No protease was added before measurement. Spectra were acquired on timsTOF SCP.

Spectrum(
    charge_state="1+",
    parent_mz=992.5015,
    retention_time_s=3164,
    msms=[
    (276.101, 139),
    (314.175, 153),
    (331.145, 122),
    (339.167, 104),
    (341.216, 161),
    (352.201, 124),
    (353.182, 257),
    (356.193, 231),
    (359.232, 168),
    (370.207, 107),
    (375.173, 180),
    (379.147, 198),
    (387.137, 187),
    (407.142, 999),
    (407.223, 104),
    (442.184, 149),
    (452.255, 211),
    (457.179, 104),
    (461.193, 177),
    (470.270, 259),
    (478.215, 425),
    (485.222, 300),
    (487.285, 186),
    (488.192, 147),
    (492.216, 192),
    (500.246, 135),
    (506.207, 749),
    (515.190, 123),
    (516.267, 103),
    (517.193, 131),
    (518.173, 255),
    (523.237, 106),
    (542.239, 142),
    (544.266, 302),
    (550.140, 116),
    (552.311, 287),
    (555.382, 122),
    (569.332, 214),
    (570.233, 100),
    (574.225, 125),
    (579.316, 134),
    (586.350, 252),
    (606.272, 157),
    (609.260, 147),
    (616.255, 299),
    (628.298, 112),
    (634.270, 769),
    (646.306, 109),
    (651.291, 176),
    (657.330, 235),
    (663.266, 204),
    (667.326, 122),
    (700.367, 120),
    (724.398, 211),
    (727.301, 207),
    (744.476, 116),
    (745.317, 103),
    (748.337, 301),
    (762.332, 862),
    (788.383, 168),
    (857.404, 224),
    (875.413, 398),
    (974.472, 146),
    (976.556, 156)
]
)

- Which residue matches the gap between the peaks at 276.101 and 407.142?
  Observed difference: 131.041. Matching residue: methionine (M). Residue mass: 131.040.

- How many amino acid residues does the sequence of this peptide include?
  9 residues.

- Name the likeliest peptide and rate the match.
  SMGMVQQLV
Match probability: 0.99
Alternatives: none found

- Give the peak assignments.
  b3+: 276.10
y3-H2O+: 341.22
internal-VQQ: 356.19
y3+: 359.23
internal-QQL: 370.21
a4+: 379.15
b4+: 407.14
y4-NH3+: 470.27
a5+: 478.22
y4+: 487.29
b5-H2O+: 488.19
b5+: 506.21
y5-NH3+: 569.33
y5+: 586.35
a6+: 606.27
b6-H2O+: 616.26
b6+: 634.27
y6-NH3+: 700.37
b7-NH3+: 745.32
b7+: 762.33
b8-H2O+: 857.40
b8+: 875.41
p-H2O+: 974.47

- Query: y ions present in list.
  y3, y4 and y5.

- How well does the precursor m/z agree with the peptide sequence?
  m/z (calc) = 992.4903; error = +11.2 ppm.

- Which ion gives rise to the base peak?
  At m/z 407.142: b4+, corresponding to the first 4 residues (SMGM), charge 1+.

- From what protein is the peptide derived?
  Hsp70-binding protein 1 (HSPBP1, Q9NZL4), residues 270 to 278.